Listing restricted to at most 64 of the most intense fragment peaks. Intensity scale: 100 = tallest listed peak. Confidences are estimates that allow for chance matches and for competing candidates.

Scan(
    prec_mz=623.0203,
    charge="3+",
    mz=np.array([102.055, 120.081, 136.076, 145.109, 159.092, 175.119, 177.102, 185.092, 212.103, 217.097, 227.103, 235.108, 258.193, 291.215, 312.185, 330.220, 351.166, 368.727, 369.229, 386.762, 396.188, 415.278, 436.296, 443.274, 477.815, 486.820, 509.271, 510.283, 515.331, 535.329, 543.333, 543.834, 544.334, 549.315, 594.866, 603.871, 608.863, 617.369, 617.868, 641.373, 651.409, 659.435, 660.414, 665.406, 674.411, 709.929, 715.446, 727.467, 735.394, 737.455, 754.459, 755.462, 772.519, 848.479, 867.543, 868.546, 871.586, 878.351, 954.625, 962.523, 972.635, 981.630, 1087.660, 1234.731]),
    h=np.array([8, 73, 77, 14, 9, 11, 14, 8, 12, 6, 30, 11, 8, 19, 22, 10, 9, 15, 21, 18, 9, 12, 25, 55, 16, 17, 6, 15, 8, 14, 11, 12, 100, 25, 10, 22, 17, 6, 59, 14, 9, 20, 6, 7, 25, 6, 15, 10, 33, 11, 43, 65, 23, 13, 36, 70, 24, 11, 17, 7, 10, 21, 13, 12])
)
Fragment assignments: 258.19 -> b(1), 659.44 -> b(3), 330.22 -> b(3)++, 772.52 -> b(4), 386.76 -> b(4)++, 871.59 -> b(5), 436.30 -> b(5)++, 972.64 -> b(6), 486.82 -> b(6)++, 1087.66 -> b(7), 544.33 -> b(7)++, 1234.73 -> b(8), 617.87 -> b(8)++, 674.41 -> b(9)++, 709.93 -> b(10)++, 227.10 -> y(2)-H2O, 954.63 -> b(6)-H2O, 477.82 -> b(6)-H2O++, 535.33 -> b(7)-H2O++, 608.86 -> b(8)-H2O++, 665.41 -> b(9)-H2O++, 515.33 -> int K[+144.1021]EI, 102.06 -> immonium E, 120.08 -> immonium F, 145.11 -> cleaved tag
Assignment: [+144.1021]-LK[+144.1021]EIVTN[+0.9840]FLAGFEP (confidence 99%)
Formula: C83[13C]6H139N17[15N]2O24 | Calculated monoisotopic mass: 1866.0382 Da | Mass error: +0.4 ppm | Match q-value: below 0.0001 | Source protein: ATP synthase F(1) complex subunit alpha, mitochondrial (Atp5f1a, Q03265) | Organism: Mus musculus

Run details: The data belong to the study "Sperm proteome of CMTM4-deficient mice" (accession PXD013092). Sample from Mus musculus. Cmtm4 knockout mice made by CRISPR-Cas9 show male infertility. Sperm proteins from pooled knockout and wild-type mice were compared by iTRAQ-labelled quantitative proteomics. Recorded for this sample: material: sperm; itraq mix: Cmtm4 knockout and wild type. Peptides were generated by digestion with trypsin. The peptides were measured on Q Exactive.